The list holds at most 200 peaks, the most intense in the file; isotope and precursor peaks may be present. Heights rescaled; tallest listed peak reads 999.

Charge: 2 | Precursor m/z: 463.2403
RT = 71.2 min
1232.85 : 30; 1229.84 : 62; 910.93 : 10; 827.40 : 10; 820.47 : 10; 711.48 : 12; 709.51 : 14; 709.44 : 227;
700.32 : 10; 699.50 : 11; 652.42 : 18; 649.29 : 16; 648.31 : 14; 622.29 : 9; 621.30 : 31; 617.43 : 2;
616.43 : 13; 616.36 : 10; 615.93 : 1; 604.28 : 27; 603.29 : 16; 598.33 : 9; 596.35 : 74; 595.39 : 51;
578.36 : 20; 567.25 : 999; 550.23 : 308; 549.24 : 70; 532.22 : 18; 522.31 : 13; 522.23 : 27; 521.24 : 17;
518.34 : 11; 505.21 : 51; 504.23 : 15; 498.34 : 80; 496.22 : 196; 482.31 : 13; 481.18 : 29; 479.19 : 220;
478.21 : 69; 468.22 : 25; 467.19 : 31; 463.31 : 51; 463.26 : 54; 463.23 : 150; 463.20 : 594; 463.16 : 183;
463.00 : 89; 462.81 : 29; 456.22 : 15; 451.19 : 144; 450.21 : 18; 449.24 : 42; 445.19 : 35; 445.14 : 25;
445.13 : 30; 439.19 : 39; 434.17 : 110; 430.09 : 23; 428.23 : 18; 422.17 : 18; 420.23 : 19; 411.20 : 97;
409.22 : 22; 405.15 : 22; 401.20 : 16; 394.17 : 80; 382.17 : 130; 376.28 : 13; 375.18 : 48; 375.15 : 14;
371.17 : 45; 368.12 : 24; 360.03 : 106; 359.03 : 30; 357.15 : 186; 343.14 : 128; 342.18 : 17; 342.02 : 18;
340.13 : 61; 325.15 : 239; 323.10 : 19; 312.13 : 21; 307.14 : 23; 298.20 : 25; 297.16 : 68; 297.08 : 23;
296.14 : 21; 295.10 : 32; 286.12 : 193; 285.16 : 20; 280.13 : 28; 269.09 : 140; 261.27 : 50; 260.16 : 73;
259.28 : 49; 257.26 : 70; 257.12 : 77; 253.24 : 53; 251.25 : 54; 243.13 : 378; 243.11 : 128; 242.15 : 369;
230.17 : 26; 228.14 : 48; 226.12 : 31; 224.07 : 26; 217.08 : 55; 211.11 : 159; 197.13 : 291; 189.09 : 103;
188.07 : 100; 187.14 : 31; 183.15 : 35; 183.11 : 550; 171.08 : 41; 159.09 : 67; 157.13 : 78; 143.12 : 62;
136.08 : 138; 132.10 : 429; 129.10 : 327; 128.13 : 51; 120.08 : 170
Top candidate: (pyro)-QVNGNAVQL (0.99)
Modifications: cyclisation to pyroglutamate on the N-terminus | Chemical formula: C39H64N12O14 | Precursor error: -0.5 ppm | Bond coverage: 7 of 8 | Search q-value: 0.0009 | Protein match: Heterogeneous nuclear ribonucleoprotein R (HNRNPR, O43390) | Residues: 4-12 | Taxon: Homo sapiens | Observed mass: 924.466 Da | Stretches of unproven order: Q1-V2
Fragment annotation: 132.10 [y1] | 183.11 [a2] | 211.11 [b2] | 228.14 [internal VQ] | 242.15 [y2-18] | 243.11 [internal GNA] | 243.13 [y2-17] | 260.16 [y2] | 285.16 [internal NAV] | 286.12 [internal NGN] | 297.16 [a3] | 307.14 [b3-18] | 325.15 [b3] | 342.18 [internal GNAV] | 357.15 [internal NGNA] | 382.17 [b4] | 468.22 [a5] | 478.21 [b5-18] | 479.19 [b5-17] | 496.22 [b5] | 549.24 [b6-18] | 550.23 [b6-17] | 567.25 [b6] | 648.31 [b7-18] | 649.29 [b7-17]

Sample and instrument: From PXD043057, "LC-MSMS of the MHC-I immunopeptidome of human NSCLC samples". Taxonomy: Homo sapiens. Sample conditions: material: lung tumor tissue; clinical group: non-small cell lung carcinoma; extract: MHC class I immunoprecipitation (W6/32), eluted peptides. The peptides were analyzed without enzymatic digestion. The data come from orbitrap.